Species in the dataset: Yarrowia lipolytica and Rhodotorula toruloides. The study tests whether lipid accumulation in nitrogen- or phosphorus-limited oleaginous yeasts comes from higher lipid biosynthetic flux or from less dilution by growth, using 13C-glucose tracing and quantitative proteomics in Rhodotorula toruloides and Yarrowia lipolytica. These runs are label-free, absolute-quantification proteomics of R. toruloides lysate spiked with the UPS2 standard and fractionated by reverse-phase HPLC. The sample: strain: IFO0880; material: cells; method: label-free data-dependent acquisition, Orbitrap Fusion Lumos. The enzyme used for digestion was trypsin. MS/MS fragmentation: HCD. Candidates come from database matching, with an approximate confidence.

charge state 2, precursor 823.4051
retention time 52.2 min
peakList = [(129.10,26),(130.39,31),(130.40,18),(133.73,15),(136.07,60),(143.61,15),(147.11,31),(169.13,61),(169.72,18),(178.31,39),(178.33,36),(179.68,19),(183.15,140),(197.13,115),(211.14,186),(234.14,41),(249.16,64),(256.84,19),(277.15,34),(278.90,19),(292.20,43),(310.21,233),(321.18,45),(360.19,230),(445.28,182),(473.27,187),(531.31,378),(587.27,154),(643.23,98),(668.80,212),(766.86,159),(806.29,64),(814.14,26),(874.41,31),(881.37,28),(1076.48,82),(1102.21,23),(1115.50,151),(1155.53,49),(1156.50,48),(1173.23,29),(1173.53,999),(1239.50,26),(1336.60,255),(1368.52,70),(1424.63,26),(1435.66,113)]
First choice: LPVYPSDNNDPLSSK (99%)
Mods: none
Theoretical neutral mass: 1644.7995 Da
Mass error: -2.3 ppm
Intensity explained: 87%
Measured neutral mass: 1644.796 Da
Annotated peaks: 129.10 -> y1-H2O, 136.07 -> imm. Y, 147.11 -> y1, 169.13 -> int PV-CO, 183.15 -> a2, 197.13 -> int PV, 211.14 -> b2, 234.14 -> y2, 292.20 -> b3-H2O, 310.21 -> b3, 321.18 -> y3, 360.19 -> int PVY, 445.28 -> a4, 473.27 -> b4, 531.31 -> y5, 587.27 -> y11^2, 643.23 -> int PSDNND, 668.80 -> y12^2, 766.86 -> y14^2, 1076.48 -> y10, 1115.50 -> b10, 1155.53 -> y11-H2O, 1156.50 -> y11-NH3, 1173.53 -> y11, 1336.60 -> y12, 1435.66 -> y13